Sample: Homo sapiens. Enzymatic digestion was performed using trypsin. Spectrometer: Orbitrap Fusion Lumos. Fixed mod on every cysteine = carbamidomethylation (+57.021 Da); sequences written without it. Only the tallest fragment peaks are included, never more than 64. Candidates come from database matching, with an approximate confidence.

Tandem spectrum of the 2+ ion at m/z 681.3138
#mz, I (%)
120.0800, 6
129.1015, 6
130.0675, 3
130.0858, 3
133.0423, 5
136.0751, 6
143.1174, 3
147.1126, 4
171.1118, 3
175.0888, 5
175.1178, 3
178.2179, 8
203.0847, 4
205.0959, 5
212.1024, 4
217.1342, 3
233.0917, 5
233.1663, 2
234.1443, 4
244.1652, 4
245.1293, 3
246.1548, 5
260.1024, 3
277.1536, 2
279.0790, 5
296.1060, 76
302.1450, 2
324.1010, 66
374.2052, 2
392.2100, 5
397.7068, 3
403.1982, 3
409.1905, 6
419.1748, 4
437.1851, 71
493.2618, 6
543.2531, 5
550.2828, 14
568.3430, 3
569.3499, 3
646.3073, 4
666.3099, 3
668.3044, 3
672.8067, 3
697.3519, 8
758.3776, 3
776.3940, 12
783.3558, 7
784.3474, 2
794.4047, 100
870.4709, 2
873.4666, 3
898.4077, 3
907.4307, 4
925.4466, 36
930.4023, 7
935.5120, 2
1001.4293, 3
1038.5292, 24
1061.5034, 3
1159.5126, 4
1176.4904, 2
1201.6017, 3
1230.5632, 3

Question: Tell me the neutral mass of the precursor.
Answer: (m/z − 1.00728) × 2 = 1360.613 Da.

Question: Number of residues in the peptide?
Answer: Residues: 12.

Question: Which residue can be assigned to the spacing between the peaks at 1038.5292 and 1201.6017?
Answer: Difference 163.0725, in line with tyrosine (Y) (residue mass 163.0633).

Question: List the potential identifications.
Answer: CYLMPFGTGTSK
Conf.: almost certain, 99%

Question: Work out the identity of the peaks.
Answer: 120.0800 (imm. F), 129.1015 (y1-H2O), 130.0858 (y1-NH3), 133.0423 (a1), 136.0751 (imm. Y), 147.1126 (y1), 205.0959 (FG internal), 217.1342 (PF-CO internal), 234.1443 (y2), 245.1293 (PF internal), 277.1536 (YL internal), 296.1060 (a2), 324.1010 (b2), 374.2052 (y4-H2O), 392.2100 (y4), 397.7068 (y8²⁺), 403.1982 (PFGT internal), 409.1905 (a3), 419.1748 (b3-H2O), 437.1851 (b3), 493.2618 (y5), 550.2828 (y6), 672.8067 (p-NH3²⁺), 697.3519 (y7), 776.3940 (y8-H2O), 794.4047 (y8), 907.4307 (y9-H2O), 925.4466 (y9), 1038.5292 (y10), 1201.6017 (y11)